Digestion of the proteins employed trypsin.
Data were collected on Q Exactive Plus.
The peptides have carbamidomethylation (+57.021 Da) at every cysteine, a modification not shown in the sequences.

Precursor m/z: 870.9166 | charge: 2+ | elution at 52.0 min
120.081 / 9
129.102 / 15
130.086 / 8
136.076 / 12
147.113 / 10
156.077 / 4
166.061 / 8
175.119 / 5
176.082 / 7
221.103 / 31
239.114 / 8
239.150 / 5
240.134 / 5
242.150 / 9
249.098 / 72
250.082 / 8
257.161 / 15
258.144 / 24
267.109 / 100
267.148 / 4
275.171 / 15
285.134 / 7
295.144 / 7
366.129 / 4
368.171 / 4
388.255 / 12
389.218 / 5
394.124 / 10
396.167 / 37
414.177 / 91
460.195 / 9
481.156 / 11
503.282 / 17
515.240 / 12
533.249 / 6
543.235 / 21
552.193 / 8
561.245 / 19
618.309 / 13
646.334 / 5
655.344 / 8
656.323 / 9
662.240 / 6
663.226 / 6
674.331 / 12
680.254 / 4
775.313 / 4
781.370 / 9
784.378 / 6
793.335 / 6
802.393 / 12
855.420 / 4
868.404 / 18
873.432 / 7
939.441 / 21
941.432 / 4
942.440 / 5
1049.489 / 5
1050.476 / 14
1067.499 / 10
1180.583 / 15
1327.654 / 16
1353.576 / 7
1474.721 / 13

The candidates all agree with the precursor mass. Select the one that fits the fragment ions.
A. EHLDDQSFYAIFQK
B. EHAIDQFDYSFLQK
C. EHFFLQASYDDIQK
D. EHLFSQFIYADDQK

Answer: C
Matched b and y ions: 4 for A, 6 for B, 19 for C and 4 for D.

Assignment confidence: 0.99
Assignments:
120.081 immonium F
129.102 y1-H2O
130.086 y1-NH3
136.076 immonium Y
147.113 y1
239.114 a2
242.150 int. LQ
249.098 b2-H2O
257.161 y2-H2O
258.144 y2-NH3
267.109 b2
267.148 int. FF-CO
275.171 y2
285.134 int. HF
295.144 int. FF
366.129 int. SYD
388.255 y3
389.218 int. FLQ
394.124 int. YDD
396.167 b3-H2O
414.177 b3
481.156 int. SYDD
503.282 y4
533.249 a4
543.235 b4-H2O
561.245 b4
618.309 y5
646.334 a5
656.323 b5-H2O
674.331 b5
781.370 y6
784.378 b6-H2O
802.393 b6
855.420 b7-H2O
868.404 y7
873.432 b7
939.441 y8
942.440 b8-H2O
1049.489 y9-H2O
1050.476 y9-NH3
1067.499 y9
1180.583 y10
1327.654 y11
1353.576 b11
1474.721 y12